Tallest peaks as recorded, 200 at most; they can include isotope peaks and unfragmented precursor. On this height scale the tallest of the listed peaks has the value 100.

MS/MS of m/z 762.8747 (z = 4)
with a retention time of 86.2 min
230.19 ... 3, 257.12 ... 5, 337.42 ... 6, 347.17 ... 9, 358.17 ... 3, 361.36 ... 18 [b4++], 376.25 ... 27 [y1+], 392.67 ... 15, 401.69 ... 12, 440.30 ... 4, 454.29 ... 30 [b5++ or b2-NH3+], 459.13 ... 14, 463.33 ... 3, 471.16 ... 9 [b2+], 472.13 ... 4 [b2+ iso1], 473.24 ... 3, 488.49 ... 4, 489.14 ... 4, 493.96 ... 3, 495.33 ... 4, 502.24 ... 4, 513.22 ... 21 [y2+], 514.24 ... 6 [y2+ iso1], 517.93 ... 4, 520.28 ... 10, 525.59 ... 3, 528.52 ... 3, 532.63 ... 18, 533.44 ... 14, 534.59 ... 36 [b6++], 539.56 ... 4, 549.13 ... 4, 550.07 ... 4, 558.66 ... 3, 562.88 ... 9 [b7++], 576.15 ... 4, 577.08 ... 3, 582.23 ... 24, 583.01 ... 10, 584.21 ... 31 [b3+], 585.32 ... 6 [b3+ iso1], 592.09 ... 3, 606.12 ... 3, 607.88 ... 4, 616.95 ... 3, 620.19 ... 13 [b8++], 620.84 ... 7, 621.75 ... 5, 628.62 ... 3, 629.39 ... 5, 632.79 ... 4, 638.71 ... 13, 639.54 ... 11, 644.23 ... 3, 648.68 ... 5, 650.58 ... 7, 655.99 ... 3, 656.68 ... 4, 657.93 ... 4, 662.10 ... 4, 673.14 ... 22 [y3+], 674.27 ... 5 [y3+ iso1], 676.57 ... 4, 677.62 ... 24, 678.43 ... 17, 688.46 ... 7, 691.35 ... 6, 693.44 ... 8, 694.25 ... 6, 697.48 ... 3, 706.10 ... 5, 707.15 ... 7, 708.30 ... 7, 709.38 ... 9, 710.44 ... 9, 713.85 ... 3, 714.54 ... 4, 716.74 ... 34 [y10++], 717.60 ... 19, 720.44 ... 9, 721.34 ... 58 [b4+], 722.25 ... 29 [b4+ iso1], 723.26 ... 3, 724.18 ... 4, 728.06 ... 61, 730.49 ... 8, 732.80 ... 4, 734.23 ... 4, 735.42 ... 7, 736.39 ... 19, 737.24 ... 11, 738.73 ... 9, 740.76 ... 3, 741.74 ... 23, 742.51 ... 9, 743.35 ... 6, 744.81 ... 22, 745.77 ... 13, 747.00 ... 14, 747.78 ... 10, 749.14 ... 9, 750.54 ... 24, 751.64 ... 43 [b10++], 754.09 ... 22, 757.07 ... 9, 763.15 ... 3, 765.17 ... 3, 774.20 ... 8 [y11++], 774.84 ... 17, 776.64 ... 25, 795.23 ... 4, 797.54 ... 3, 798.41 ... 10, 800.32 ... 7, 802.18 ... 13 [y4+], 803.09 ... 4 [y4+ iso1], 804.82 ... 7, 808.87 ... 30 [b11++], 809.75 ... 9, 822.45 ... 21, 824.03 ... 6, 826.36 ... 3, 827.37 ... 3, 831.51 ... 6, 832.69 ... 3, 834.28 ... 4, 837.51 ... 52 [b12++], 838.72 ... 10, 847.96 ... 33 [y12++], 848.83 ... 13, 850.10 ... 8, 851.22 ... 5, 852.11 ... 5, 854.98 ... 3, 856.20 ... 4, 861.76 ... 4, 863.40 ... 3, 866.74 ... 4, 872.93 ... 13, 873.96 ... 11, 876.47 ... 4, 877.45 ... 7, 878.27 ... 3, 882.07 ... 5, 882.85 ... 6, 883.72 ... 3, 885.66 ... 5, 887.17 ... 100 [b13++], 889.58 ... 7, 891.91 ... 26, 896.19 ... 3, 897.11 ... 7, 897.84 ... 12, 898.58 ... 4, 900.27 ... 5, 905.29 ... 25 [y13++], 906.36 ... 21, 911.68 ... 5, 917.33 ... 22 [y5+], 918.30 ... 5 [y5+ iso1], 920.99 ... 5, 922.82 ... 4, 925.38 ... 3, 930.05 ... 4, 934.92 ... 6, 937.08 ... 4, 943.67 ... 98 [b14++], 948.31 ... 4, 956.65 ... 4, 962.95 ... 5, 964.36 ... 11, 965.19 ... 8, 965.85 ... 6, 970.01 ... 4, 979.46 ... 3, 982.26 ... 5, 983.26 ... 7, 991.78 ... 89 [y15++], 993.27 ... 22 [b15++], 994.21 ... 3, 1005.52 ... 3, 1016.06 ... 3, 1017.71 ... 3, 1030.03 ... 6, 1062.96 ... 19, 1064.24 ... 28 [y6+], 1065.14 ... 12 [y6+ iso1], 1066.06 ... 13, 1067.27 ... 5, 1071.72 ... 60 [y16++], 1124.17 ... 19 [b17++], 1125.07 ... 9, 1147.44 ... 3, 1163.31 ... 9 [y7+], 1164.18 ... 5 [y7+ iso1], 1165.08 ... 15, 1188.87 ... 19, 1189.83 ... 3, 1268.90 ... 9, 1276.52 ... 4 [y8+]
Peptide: [+229.1629]-QLLHWC[+57.0215]GDDFDGVIVFDEC[+57.0215]HK[+229.1629]
Assignment confidence: near certain, 99%
Formula: C131[13C]8H204N32[15N]2O39S2 | Intensity explained: 45% | Bonds covered: 19 of 20 | Protein's organism: Mus musculus | Measured neutral mass: 3047.470 Da

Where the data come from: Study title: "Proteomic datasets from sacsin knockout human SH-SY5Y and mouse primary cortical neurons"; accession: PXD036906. Taxonomy: Mus musculus. Protein cleavage by trypsin. The data were collected using CID fragmentation. Fragment m/z values are accurate only to about 0.5.